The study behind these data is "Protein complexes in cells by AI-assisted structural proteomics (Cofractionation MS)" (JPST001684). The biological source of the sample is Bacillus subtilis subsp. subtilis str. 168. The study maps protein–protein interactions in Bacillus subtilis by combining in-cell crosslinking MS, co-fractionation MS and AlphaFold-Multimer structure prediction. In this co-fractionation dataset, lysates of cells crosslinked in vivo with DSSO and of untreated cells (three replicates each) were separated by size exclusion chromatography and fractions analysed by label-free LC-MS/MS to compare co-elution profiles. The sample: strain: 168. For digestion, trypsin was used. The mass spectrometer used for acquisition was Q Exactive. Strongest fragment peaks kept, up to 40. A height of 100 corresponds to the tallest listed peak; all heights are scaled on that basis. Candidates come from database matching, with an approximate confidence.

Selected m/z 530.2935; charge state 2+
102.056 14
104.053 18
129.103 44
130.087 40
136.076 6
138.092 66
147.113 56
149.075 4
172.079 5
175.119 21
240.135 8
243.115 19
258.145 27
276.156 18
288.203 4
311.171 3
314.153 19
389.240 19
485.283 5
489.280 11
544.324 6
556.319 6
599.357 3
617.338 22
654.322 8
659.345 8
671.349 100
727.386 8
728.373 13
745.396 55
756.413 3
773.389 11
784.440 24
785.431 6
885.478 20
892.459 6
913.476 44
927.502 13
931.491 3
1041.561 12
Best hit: RLTNADLEK (0.99)
Modifications: none
Calculated mass: 1058.5720 Da
Precursor error: +0.4 ppm
Cleavages seen: 5 of 8
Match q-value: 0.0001
Organism: Bacillus subtilis
Neutral mass: 1058.572 Da
Peak labels:
102.056 14 Imm-E
104.053 18 unknown
129.103 44 y1-H2O
130.087 40 y1-NH3
136.076 6 unknown
138.092 66 unknown
147.113 56 y1
149.075 4 unknown
172.079 5 unknown
175.119 21 unknown
240.135 8 unknown
243.115 19 unknown
258.145 27 y2-H2O
276.156 18 y2
288.203 4 unknown
311.171 3 unknown
314.153 19 unknown
389.240 19 y3
485.283 5 b4
489.280 11 unknown
544.324 6 unknown
556.319 6 b5
599.357 3 unknown
617.338 22 unknown
654.322 8 b6-NH3
659.345 8 unknown
671.349 100 b6
727.386 8 unknown
728.373 13 unknown
745.396 55 unknown
756.413 3 unknown
773.389 11 unknown
784.440 24 b7
785.431 6 unknown
885.478 20 a8
892.459 6 unknown
913.476 44 b8
927.502 13 unknown
931.491 3 unknown
1041.561 12 unknown